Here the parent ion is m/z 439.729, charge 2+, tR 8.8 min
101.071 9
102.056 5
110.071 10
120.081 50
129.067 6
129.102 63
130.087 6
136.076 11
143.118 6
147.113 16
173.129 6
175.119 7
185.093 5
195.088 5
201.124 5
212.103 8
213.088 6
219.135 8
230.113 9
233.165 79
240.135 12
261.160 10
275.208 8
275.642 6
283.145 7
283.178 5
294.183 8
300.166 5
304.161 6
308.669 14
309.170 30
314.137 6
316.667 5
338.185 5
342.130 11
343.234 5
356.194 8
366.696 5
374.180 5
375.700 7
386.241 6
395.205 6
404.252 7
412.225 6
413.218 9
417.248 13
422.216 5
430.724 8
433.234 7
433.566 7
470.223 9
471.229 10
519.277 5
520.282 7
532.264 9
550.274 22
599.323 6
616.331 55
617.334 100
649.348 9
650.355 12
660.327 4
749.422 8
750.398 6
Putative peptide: GATVHGHSL, 0.99
Chemical formula: C37H59N13O12
Calculated monoisotopic mass: 877.4406 Da
Explained intensity: 20%
Backbone bonds with an ion: 7 of 8
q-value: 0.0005
Organism: Methanococcus maripaludis
Measured neutral mass: 877.443 Da
Cleavage: one end was not made by the enzyme
Fragment assignments: a2 (101.07), immonium H (110.07), b2 (129.07), y2-H2O (201.12), b3-H2O (212.10), y2 (219.14), b3 (230.11), y5²⁺ (275.64), y3-H2O (338.19), y3 (356.19), y7-H2O²⁺ (366.70), b8²⁺ (374.18), y7²⁺ (375.70), y4-H2O (395.21), y4 (413.22), precursor-H2O²⁺ (430.72), y5-H2O (532.26), y5 (550.27), y6 (649.35), b7 (660.33), y7 (750.40)

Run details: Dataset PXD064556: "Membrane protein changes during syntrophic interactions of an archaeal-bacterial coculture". The study's record names Nitratidesulfovibrio vulgaris str. Hildenborough and Methanococcus maripaludis S2. The sample: treatment: monoculture; material: whole cells; medium: CCMA medium, anaerobic, 37 °C; time: stationary phase. Digestion of the proteins employed trypsin. Tandem mass spectra were obtained on Orbitrap Exploris 480 by means of HCD fragmentation.